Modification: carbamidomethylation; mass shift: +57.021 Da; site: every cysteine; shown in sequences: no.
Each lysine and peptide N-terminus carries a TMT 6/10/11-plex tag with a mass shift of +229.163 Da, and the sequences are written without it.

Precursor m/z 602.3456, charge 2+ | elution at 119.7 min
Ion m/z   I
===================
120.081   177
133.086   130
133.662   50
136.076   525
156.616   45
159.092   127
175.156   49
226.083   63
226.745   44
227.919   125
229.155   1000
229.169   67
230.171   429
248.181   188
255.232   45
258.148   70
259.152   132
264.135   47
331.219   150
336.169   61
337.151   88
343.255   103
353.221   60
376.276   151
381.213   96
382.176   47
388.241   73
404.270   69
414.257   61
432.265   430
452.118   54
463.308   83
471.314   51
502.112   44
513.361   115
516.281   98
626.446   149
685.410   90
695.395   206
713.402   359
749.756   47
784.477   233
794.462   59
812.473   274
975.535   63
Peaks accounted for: 229.155: y2; 136.076: Y immonium; 432.265: b2; 230.171: tag ion; 713.402: b5; 812.473: b6; 784.477: a6; 695.395: b5-18; 331.219: b1; 381.213: int. PPSV; 685.410: a5; 404.270: a2; 975.535: b7; 414.257: b2-18; 794.462: b6-18
Candidate sequences: {"TTPPSVYPL": "confident, 99%"}
Chemical formula: C54[13C]4H91N10[15N]O16 | Measured neutral mass: 1202.677 Da | Cleavage: one end was not made by the enzyme | Residues whose order the peaks leave open: P3-S5, P8-L9

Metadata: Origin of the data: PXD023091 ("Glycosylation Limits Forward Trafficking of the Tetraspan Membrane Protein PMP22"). Organism of origin: Homo sapiens. The enzyme used for digestion was trypsin. Fragmentation type: HCD.